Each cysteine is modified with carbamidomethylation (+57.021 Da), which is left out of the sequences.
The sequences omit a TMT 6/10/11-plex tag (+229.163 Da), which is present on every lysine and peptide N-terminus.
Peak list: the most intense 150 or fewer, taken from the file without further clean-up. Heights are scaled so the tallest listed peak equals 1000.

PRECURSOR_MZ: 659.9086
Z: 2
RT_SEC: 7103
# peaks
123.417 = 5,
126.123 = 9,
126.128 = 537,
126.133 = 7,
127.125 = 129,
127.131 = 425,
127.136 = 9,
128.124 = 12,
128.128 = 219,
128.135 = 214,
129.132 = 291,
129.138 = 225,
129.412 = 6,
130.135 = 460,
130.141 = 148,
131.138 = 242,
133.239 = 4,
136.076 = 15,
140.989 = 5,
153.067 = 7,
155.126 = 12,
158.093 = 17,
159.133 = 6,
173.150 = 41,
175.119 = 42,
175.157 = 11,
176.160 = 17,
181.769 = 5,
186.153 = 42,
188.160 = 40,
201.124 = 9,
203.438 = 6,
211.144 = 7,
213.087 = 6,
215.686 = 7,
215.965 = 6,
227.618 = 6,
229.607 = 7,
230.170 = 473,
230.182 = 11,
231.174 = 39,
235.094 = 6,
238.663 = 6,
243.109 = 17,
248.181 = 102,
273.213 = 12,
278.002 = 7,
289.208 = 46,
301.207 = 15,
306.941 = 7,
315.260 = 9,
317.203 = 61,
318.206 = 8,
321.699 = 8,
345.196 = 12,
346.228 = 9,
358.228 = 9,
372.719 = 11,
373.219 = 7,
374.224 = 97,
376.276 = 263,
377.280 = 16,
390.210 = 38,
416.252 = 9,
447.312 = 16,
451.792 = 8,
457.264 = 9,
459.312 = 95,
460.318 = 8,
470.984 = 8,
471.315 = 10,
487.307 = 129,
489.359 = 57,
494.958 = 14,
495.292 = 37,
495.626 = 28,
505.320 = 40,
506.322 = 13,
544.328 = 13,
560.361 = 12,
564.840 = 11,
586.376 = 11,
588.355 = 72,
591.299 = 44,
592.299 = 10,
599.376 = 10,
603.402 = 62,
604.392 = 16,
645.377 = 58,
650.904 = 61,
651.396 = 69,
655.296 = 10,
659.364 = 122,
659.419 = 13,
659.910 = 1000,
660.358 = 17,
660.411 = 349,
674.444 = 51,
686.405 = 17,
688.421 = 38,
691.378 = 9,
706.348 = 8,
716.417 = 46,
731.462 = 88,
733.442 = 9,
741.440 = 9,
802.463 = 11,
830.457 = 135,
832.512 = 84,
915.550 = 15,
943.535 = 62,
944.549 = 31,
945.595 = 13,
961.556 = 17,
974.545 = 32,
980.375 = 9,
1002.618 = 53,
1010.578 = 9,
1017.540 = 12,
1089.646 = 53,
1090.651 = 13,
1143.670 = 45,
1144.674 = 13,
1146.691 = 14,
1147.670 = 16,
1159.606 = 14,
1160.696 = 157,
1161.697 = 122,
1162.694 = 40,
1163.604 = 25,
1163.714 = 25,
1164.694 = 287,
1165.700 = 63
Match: SGLTGANIK [50%]; alternatively SGLTGANLK [50%]
Fragment assignments for the leading candidate: tag reporter (126.123) | tag reporter (126.128) | tag reporter (126.133) | tag reporter (127.125) | tag reporter (127.131) | tag reporter (127.136) | tag reporter (128.124) | tag reporter (128.128) | tag reporter (128.135) | tag reporter (129.132) | tag reporter (129.138) | tag reporter (130.135) | tag reporter (130.141) | tag reporter (131.138) | intact tag (230.170) | intact tag isotope (231.174) | internal-GAN (243.109) | a_1 (289.208) | b_1 (317.203) | b_1 isotope (318.206) | a_2 (346.228) | b_2 (374.224) | y_1 (376.276) | y_1 isotope (377.280) | a_3 (459.312) | a_3 isotope (460.318) | b_3 (487.307) | y_2 (489.359) | a_4 (560.361) | y_3-NH3 (586.376) | b_4 (588.355) | y_3 (603.402) | b_5 (645.377) | prec-H2O²⁺ (650.904) | prec-NH3²⁺ (651.396) | prec²⁺ (659.910) | prec²⁺ isotope (660.411) | y_4 (674.444) | a_6 (688.421) | b_6 (716.417) | y_5 (731.462) | a_7 (802.463) | b_7 (830.457) | y_6 (832.512) | a_8 (915.550) | b_8 (943.535) | y_7 (945.595) | y_8 (1002.618)

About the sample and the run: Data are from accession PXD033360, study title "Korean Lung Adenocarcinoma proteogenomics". The sample material stems from Homo sapiens. Conditions of this sample: material: lung tissue; clinical group: never-smoker lung adenocarcinoma without EGFR or ALK alteration; extract: tryptic peptides, high-pH reversed-phase fraction, global proteome; fraction: 14. For digestion, trypsin was used. Instrument: Q Exactive; fragmentation: HCD.